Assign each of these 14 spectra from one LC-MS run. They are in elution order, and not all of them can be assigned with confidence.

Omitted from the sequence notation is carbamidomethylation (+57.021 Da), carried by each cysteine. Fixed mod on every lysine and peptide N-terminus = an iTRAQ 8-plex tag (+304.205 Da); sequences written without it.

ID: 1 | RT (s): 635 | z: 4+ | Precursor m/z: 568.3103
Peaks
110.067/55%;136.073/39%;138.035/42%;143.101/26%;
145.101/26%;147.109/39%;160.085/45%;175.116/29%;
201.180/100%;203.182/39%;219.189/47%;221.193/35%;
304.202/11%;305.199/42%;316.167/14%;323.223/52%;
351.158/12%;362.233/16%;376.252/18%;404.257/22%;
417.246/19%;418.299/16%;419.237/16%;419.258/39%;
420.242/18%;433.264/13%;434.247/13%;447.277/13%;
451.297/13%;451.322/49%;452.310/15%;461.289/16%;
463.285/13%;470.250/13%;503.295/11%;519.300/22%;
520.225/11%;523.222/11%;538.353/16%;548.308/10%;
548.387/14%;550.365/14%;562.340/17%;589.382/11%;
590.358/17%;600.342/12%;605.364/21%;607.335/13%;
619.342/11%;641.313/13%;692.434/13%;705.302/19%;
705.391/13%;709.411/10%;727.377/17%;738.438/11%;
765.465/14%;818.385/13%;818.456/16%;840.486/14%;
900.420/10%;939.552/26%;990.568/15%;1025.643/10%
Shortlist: no confident match

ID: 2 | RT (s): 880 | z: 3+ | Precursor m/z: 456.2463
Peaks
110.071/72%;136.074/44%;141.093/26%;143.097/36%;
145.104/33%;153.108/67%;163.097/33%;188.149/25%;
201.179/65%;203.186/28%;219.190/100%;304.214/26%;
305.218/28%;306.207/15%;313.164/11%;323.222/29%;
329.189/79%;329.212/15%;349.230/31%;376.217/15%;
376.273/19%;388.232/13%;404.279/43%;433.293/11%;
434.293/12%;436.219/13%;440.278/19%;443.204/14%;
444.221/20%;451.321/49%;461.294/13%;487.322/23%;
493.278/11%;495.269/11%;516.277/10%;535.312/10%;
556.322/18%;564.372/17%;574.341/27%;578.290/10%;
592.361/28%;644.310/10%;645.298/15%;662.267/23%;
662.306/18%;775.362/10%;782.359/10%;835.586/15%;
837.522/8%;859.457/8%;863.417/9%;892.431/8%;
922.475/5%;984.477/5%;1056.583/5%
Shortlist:
1) VTSISMDGPR	50%
2) something else	50%
Peak labels:
y_3	329.189
b_1	404.279
y_4	444.221
b_2-H2O	487.322
a_3	564.372
b_3-H2O	574.341
b_3	592.361
y_7	775.362

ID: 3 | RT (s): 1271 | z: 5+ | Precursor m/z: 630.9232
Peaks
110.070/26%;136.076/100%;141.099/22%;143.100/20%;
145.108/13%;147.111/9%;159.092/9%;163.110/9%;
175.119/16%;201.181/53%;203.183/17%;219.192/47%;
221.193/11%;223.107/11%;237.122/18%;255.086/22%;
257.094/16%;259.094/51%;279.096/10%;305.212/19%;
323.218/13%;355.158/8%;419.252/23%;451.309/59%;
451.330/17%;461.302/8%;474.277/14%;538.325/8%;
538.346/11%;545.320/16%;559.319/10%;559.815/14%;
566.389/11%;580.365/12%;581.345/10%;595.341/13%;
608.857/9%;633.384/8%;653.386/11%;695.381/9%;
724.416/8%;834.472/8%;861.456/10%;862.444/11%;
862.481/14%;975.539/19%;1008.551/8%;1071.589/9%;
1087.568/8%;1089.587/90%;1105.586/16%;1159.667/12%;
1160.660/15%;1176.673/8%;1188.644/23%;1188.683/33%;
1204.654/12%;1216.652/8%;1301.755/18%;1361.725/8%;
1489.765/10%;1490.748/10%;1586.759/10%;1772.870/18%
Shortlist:
1) NFEGHTDRVEPWYGTNYSIEK	25%
2) something else	75%
Peak labels:
H immonium	110.070
Y immonium	136.076
W immonium	159.092
cleaved tag	305.212
b_1	419.252
a_2	538.325
y_2	580.365
b_11	1586.759
b_12	1772.870

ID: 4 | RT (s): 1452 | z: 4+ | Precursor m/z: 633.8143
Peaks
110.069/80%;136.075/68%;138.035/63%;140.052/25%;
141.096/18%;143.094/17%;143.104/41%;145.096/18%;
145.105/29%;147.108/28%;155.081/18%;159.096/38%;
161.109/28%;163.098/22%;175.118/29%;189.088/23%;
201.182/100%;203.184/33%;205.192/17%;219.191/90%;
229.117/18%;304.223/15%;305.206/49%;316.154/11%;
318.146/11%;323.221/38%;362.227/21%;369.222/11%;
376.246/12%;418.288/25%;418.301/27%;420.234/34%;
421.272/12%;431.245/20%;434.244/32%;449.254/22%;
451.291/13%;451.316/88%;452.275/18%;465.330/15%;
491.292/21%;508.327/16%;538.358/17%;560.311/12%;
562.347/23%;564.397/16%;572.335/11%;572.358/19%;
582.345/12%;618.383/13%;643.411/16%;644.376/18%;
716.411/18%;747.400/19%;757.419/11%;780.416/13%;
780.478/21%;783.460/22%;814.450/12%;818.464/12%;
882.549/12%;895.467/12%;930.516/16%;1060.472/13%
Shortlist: unidentified

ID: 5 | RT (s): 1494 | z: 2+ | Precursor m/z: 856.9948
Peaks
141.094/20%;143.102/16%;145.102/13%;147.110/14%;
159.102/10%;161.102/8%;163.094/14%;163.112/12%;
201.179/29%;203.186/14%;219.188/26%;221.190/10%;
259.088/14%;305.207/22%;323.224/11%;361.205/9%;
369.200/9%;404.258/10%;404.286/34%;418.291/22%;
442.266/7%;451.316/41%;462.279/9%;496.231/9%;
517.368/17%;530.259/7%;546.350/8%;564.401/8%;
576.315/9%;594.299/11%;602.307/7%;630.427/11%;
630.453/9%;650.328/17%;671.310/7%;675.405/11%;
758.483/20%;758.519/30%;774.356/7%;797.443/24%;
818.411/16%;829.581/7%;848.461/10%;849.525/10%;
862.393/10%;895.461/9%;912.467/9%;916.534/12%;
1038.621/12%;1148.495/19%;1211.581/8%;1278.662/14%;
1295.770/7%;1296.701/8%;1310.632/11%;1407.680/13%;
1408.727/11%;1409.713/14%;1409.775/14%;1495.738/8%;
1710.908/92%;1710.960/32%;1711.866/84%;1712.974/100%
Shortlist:
1) IQEQLPSEVLPR	60%
2) something else	40%
Peak labels:
b_1	418.291
b_2	546.350
y_7	797.443
precursor-NH3++	848.461
b_5	916.534
y_11-NH3	1278.662
precursor	1712.974

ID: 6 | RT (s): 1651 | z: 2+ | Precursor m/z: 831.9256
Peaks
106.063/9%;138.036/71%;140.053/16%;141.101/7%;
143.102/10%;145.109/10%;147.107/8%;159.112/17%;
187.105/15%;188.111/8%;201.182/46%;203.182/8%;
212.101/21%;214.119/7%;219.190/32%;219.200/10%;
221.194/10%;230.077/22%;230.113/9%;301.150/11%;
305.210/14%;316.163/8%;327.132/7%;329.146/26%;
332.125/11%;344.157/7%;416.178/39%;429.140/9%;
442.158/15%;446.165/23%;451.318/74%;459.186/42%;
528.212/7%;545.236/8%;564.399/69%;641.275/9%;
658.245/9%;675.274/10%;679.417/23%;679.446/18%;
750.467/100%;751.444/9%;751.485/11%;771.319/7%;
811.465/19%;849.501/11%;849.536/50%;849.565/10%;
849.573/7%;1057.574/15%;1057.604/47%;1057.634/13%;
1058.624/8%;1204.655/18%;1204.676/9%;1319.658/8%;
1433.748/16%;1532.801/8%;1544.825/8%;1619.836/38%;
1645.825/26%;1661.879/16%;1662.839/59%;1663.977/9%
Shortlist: no peptide assigned

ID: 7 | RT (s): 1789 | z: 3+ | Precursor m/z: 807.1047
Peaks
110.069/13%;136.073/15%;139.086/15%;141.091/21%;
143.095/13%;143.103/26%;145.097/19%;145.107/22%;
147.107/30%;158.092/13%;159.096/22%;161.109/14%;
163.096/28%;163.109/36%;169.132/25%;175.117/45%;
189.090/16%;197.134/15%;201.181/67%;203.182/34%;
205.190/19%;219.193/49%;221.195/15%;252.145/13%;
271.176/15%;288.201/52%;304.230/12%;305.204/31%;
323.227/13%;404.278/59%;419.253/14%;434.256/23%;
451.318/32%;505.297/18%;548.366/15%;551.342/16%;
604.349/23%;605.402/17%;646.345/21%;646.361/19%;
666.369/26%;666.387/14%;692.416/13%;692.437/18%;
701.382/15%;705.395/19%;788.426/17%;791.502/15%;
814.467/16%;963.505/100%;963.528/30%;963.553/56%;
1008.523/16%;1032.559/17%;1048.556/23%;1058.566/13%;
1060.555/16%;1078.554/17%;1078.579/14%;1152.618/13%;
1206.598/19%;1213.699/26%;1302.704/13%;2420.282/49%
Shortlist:
1) VFDKDQNGFISAAELR selected as M+1	80%
2) something else	20%
Peak labels:
y_1-NH3	158.092
y_1	175.117
y_2-NH3	271.176
y_2	288.201
b_1	404.278
b_2	551.342
y_6	646.345
b_3	666.369
y_9	963.528
b_5	1213.699

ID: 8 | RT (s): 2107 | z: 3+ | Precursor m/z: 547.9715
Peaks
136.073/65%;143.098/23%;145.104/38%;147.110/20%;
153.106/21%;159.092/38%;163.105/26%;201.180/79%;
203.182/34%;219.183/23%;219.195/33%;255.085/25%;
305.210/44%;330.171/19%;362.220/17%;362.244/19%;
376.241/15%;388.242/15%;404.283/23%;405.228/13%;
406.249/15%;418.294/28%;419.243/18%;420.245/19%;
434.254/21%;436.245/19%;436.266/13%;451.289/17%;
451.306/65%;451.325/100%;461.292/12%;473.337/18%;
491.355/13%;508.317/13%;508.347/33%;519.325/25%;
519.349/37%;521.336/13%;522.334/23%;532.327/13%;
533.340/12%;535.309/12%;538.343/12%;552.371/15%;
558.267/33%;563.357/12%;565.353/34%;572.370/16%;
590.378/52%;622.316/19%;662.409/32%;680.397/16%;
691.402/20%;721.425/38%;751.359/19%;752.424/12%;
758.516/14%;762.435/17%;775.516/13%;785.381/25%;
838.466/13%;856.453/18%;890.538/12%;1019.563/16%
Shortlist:
1) VEDRDASGGK	60%
2) something else	40%
Peak labels:
y_5++	362.220
b_1	404.283
y_1	451.325
y_2	508.347
y_3	565.353
y_6	838.466

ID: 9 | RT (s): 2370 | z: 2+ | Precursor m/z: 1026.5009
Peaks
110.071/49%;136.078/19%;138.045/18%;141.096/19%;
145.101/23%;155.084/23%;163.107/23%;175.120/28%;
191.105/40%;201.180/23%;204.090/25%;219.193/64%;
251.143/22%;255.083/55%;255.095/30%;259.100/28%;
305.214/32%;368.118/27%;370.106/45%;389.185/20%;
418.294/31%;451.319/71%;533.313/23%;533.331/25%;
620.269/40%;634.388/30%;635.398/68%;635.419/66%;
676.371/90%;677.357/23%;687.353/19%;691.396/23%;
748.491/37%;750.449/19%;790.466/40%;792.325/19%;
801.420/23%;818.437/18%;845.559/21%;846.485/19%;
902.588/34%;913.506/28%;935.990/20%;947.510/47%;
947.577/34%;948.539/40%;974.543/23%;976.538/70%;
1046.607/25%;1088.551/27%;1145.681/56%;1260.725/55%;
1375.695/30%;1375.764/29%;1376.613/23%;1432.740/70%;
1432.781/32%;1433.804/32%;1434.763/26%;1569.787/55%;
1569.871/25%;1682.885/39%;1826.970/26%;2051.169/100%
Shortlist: not identified

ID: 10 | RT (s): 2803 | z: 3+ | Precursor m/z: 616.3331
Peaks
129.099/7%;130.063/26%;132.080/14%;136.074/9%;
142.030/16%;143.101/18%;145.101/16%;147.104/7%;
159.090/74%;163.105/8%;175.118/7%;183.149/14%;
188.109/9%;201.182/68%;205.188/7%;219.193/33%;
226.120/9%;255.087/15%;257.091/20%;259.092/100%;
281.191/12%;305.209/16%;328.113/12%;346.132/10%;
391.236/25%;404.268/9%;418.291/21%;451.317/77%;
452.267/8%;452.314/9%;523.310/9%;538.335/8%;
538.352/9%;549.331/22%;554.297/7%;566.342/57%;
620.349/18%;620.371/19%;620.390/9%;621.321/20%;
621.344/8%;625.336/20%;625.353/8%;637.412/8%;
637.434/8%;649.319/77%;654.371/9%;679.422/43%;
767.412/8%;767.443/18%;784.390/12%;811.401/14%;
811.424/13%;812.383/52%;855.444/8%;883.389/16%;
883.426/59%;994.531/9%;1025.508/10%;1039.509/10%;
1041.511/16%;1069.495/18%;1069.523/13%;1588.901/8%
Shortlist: no peptide assigned

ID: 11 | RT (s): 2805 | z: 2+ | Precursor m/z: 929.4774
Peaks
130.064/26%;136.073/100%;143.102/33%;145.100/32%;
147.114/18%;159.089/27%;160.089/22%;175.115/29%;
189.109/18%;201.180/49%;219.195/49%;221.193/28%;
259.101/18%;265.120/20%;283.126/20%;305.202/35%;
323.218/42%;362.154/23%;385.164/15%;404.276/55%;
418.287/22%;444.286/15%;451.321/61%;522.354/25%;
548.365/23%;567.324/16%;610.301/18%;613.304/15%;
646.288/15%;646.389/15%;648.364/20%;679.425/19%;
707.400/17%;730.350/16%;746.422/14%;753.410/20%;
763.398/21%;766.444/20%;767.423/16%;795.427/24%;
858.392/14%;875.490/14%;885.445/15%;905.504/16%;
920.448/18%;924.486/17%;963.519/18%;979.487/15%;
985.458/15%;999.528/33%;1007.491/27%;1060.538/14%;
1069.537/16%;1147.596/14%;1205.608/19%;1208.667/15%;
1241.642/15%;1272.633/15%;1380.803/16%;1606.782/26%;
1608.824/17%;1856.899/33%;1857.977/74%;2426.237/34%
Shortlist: unidentified

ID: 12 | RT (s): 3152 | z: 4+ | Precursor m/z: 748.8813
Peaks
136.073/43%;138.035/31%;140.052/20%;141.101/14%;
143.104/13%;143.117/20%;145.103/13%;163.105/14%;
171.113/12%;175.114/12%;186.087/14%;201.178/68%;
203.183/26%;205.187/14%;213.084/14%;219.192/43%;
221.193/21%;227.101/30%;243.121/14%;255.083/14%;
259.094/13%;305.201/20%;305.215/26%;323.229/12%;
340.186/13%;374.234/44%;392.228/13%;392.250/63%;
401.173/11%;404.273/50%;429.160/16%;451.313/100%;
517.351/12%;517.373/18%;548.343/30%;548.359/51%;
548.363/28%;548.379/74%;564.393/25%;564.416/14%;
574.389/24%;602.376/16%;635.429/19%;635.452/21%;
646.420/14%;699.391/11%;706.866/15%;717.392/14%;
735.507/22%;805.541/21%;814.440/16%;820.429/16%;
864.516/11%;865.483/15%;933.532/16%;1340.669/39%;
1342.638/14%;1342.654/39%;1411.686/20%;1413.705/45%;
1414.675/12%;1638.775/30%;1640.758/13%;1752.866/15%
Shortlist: not identified

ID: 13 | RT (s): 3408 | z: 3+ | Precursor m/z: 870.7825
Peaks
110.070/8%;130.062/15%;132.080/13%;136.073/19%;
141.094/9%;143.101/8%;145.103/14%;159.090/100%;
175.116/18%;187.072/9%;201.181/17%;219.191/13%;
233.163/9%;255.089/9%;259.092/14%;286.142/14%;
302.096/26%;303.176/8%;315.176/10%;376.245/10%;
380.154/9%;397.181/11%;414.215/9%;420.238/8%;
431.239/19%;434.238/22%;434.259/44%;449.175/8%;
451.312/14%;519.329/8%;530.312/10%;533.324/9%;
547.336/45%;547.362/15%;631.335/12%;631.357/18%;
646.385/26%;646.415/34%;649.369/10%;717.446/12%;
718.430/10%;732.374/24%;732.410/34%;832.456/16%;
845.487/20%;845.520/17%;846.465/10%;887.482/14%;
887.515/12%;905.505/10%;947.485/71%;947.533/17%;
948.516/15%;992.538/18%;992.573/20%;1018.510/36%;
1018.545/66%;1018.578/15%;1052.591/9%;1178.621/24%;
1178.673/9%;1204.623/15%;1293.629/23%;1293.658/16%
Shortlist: not identified

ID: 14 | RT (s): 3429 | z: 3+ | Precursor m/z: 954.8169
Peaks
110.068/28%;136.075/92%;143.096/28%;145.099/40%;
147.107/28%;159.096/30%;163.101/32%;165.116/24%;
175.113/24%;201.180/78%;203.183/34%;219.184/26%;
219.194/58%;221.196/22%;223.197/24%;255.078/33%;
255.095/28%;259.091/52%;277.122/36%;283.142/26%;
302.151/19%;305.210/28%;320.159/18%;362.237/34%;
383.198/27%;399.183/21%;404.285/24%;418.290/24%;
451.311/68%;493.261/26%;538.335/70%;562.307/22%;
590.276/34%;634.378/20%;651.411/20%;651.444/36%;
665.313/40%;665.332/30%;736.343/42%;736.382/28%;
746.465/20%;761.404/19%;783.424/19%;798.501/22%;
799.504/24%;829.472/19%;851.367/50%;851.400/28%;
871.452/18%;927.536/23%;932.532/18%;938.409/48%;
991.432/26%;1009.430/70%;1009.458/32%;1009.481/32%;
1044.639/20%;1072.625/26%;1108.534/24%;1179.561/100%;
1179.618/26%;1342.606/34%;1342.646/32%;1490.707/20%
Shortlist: none found

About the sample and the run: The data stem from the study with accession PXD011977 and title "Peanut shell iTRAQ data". The sample derives from Arachis hypogaea. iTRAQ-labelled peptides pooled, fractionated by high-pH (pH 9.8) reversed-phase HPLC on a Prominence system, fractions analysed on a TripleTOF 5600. Sample details: run type: fraction series; material: shell; extract: high-pH reversed-phase peptide fraction; itraq channels: mixed treatment conditions. Protein cleavage by trypsin. Source instrument: TripleTOF 5600.